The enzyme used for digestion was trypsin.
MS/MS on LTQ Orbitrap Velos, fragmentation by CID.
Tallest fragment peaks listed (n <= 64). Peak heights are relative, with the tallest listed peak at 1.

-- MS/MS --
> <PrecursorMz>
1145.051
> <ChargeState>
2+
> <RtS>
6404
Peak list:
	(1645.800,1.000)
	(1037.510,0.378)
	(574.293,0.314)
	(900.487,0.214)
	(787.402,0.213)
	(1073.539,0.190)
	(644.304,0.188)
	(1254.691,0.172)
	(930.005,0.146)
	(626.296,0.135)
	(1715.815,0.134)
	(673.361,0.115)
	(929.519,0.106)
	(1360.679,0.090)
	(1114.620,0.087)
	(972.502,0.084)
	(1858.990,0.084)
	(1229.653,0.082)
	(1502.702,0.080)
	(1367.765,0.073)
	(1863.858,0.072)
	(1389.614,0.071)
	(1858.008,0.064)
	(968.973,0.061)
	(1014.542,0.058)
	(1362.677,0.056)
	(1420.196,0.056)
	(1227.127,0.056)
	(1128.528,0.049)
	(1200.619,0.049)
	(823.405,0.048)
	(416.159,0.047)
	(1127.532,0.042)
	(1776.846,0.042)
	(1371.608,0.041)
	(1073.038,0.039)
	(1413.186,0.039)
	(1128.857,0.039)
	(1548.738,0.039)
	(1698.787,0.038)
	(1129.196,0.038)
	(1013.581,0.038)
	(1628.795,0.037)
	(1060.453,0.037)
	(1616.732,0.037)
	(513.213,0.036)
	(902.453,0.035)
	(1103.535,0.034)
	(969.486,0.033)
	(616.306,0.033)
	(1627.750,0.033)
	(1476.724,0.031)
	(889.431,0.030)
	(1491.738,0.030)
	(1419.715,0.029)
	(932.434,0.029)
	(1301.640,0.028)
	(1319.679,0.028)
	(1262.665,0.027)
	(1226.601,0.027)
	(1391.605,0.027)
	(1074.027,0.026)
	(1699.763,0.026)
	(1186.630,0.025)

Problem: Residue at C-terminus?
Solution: That is arginine (R).

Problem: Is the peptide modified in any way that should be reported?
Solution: The answer is no.

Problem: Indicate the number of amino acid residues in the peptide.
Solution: Its length is 22 residues.

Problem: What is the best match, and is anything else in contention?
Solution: SGAPISMPGMMDTILNVGLNDR, probability 0.99

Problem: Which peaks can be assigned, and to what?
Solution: 574.293 is y_5, 673.361 is y_6, 787.402 is y_7, 900.487 is y_8, 1013.581 is y_9, 1114.620 is y_10, 1229.653 is y_11, 1360.679 is y_12, 1491.738 is y_13, 1548.738 is y_14, 1645.800 is y_15, 823.405 is y_15++, 1776.846 is y_16, 1863.858 is y_17, 932.434 is y_17++, 1037.510 is y_19++, 1073.038 is y_20++, 644.304 is b_7, 1060.453 is b_11, 1389.614 is b_14, 1502.702 is b_15, 1616.732 is b_16, 1715.815 is b_17, 1628.795 is y_15-NH3, 626.296 is b_7-H2O, 1371.608 is b_14-H2O, 1698.787 is b_17-NH3, 616.306 is a_7

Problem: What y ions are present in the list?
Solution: y5, y6, y7, y8, y9, y10, y11, y12, y13, y14, y15, y16, y17, y19 and y20.

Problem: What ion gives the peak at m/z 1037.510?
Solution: You are looking at y_19++ at m/z 1037.510, which corresponds to the last 19 residues (PISMPGMMDTILNVGLNDR), charge 2+.

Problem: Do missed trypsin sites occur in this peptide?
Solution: No missed cleavages.

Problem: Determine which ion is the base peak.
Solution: Ion: y_15. m/z: 1645.800. Corresponds to the last 15 residues (PGMMDTILNVGLNDR), charge 1+.